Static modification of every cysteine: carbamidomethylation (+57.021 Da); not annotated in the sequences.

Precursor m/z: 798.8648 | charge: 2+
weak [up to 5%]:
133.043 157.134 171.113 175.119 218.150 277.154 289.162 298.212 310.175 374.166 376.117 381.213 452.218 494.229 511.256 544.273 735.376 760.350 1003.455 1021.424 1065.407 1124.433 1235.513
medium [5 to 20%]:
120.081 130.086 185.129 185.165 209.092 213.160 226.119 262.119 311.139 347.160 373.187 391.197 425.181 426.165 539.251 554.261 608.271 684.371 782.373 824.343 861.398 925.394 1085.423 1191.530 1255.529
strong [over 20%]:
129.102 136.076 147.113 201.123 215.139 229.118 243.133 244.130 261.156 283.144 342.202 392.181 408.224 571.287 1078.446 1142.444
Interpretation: IEVLGCTSENM[Oxidation]EAK - 99%
Formula: C64H109N17O26S2
Calculated monoisotopic mass: 1595.7171 Da
Explained intensity: 34%
Neutral mass: 1595.715 Da
Order not shown by the fragments: I1-E2, S8-E9, M11-E12
Ions assigned:
129.102,y1-H2O
130.086,y1-NH3
133.043,immonium C(cam)
147.113,y1
201.123,y2-NH3
215.139,a2
218.150,y2
243.133,b2
342.202,b3
494.229,y4
544.273,y5-CH4SO
608.271,y5
760.350,y7-CH4SO
824.343,y7
861.398,y8-CH4SO
925.394,y8
1021.424,y9-CH4SO
1078.446,y10-CH4SO
1085.423,y9
1124.433,y10-H2O
1142.444,y10
1191.530,y11-CH4SO
1255.529,y11

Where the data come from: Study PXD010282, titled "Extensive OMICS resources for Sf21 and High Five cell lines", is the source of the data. Organisms in this study: Spodoptera frugiperda and Trichoplusia ni. Experimental condition: strain: Sf21; material: cells; extract: tryptic peptides, high pH reversed-phase prefractionated; method: MaxQuant Andromeda peak list, HCD FTMS. The digesting enzyme was trypsin. Fragment m/z values are singly charged equivalents where a charge could be assigned, and as recorded otherwise.